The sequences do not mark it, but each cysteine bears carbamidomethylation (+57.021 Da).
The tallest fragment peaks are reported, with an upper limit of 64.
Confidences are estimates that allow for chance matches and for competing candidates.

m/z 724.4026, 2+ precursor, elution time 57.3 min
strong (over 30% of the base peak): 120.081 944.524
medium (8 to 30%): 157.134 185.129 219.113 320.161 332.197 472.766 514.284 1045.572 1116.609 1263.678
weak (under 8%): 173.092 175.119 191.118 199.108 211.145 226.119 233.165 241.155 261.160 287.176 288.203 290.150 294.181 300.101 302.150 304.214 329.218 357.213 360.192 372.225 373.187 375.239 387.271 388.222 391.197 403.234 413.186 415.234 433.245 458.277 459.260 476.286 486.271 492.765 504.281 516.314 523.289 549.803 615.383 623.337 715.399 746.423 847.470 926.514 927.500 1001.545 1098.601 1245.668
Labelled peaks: 175.119 [y1 +R], 288.203 [y2 +L], 387.271 [y3 +V], 516.314 [y4 +E], 615.383 [y5 +V], 746.423 [y6 +M], 847.470 [y7 +T], 944.524 [y8 +P], 472.766 [y8++], 1045.572 [y9 +T], 523.289 [y9++], 1116.609 [y10 +A], 1263.678 [y11 +F], 185.129 [b2 +AL], 332.197 [b3 +F], 403.234 [b4 +A], 504.281 [b5 +T], 415.234 [y7-H2O++], 926.514 [y8-H2O], 927.500 [y8-NH3], 514.284 [y9-H2O++], 1098.601 [y10-H2O], 549.803 [y10-H2O++], 1245.668 [y11-H2O], 623.337 [y11-H2O++], 486.271 [b5-H2O], 157.134 [a2], 375.239 [a4], 476.286 [a5], 715.399 [prec-H2O++], 173.092 [int. AT], 191.118 [int. FA-CO], 199.108 [int. TP], 219.113 [int. FA], 233.165 [int. LF-CO], 261.160 [int. LF], 302.150 [int. FAT-H2O], 320.161 [int. FAT], 433.245 [int. LFAT], 120.081 [immonium F]
Proposed peptide: ALFATPTMVEVLR
Posterior probability: 99%
Modified residues: none; Elemental formula: C66H110N16O18S; Calculated monoisotopic mass: 1446.7905 Da; Intensity explained: 88%; Cleavages seen: 11 of 12; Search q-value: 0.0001; Protein: Sll0837 protein (sll0837, P73762); Taxon: Synechocystis sp.; Order not fixed by the main ion series: A1-L2

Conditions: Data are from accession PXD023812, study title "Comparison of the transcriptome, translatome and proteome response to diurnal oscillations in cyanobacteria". Sample source (organism): Synechocystis sp. PCC 6803 substr. GT-I. Recorded for this sample: strain: PCC 6803 substrain GT-I; material: cells; medium: BG-11; setting: turbidostat photobioreactor, artificial day-night light regime, 7% CO2. Enzymatic digestion was performed using trypsin. Mass spectrometer Q Exactive HF, fragmentation HCD.